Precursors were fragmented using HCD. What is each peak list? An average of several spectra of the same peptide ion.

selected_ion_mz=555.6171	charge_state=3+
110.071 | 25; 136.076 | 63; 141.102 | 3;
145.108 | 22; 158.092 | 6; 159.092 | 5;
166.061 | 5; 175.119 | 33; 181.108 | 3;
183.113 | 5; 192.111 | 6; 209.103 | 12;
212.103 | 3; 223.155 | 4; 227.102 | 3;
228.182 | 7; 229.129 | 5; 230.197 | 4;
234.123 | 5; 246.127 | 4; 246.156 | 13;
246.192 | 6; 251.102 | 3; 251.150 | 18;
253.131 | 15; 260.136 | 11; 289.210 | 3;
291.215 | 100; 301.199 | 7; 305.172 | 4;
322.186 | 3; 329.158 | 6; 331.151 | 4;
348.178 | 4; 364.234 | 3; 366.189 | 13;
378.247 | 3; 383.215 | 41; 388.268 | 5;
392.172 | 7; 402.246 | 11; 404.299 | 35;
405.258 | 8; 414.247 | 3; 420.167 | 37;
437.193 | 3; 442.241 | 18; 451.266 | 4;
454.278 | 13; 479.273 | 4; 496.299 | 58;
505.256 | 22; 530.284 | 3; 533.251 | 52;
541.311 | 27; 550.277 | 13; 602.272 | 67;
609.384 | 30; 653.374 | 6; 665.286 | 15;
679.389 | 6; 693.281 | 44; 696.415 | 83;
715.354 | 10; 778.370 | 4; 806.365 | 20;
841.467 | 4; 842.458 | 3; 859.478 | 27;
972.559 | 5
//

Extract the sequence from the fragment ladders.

Precursor (3+) at m/z 555.6171: neutral mass 1663.829 Da.

For the y series, read from the C-terminus and start from water plus a proton (19.018):
y1 175.119: +156.101 = R
y2 246.156: +71.037 = A
y3 383.215: +137.059 = H
y4 496.299: +113.084 = L/I
y5 609.384: +113.085 = L/I
y6 696.415: +87.031 = S
y7 859.478: +163.063 = Y
y8 972.559: +113.081 = L/I
What remains between the final y ion and the whole peptide (MH+)? 692.28 = a stretch that the mass alone does not identify

Stepping through the b ions from the N-terminus, beginning from a proton (1.007):
b1 260.136: +259.129 = D with the terminal +144.10
b? 420.167: +160.031 = possibly C + G (order not shown)
b? 533.251: +113.084 = L/I
b? 693.281: +160.030 = possibly C + G (order not shown)
b? 806.365: +113.084 = L/I

Combined: (itraq4)-D(160.031 Da)L(160.030 Da)LYSLLHAR. These steps give only the mass of each gap. Leu and Ile weigh the same, so both are written L.

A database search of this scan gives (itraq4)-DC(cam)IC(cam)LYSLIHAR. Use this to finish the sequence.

C(cam) accounts for the 160.031 gap (calc. 160.031).
C(cam) accounts for the 160.030 gap (calc. 160.031).
Total: 1663.830 Da calculated, 1663.829 Da from the precursor.

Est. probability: 0.99
Fragment assignments:
110.07 imm. H
136.08 imm. Y
145.11 whole tag
158.09 y1-NH3
175.12 y1
181.11 int. HA-CO
192.11 y3++
209.10 int. HA
223.16 int. IH-CO
229.13 y2-NH3
246.16 y2
251.10 int. YS
251.15 int. IH
260.14 b1
322.19 int. IHA
364.23 int. LIH
366.19 y3-NH3
383.22 y3
392.17 a2
420.17 b2
451.27 int. SLIH
479.27 y4-NH3
496.30 y4
505.26 a3
533.25 b3
550.28 int. IC(cam)LY
609.38 y5
665.29 a4
679.39 y6-NH3
693.28 b4
696.42 y6
778.37 a5
806.37 b5
841.47 y7-H2O
842.46 y7-NH3
859.48 y7
972.56 y8